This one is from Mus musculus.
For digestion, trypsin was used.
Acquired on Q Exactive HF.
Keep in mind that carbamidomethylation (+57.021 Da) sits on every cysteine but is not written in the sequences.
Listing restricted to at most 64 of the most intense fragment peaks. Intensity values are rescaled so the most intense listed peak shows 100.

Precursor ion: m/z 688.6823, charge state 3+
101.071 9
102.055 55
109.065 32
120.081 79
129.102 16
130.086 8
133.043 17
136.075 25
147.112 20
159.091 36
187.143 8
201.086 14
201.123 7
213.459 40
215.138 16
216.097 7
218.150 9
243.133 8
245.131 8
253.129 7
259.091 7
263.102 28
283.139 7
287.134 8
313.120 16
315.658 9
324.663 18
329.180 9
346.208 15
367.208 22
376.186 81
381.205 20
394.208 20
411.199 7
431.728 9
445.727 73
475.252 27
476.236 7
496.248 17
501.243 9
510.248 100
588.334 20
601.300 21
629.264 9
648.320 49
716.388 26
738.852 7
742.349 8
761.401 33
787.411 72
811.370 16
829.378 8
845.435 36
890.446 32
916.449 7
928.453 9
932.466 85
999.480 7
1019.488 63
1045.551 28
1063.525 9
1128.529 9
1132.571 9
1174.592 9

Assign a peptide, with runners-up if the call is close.
(pyro)-QRHATALEELSEQLEQAK
Confidence: confident, 99%
Close rivals: none in contention

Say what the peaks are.
147.112 y(1) +K | 218.150 y(2) +A | 346.208 y(3) +Q | 475.252 y(4) +E | 588.334 y(5) +L | 716.388 y(6) +Q | 845.435 y(7) +E | 932.466 y(8) +S | 1045.551 y(9) +L | 1174.592 y(10) +E | 476.236 b(4) | 648.320 b(6) +TA | 324.663 b(6)^2 | 761.401 b(7) +L | 381.205 b(7)^2 | 890.446 b(8) +E | 445.727 b(8)^2 | 1019.488 b(9) +E | 510.248 b(9)^2 | 1132.571 b(10) +L | 738.852 b(13)^2 +SEQ | 129.102 y(1)-H2O | 130.086 y(1)-NH3 | 201.123 y(2)-NH3 | 329.180 y(3)-NH3 | 315.658 b(6)-H2O^2 | 501.243 b(9)-H2O^2 | 601.300 b(11)-H2O^2 | 215.138 int. LE-CO | 243.133 int. LE | 259.091 int. EE | 101.071 imm Q | 102.055 imm E
Apparently also in the isolation window: AYHEQLSVAEITNACFEPANQMVK/4 at m/z 688.33, with 629.264 b(5) | 742.349 b(6) | 787.411 y(7) | 829.378 b(7) | 916.449 y(8) | 928.453 b(8) | 999.480 b(9) | 1063.525 y(9) | 1128.529 b(10)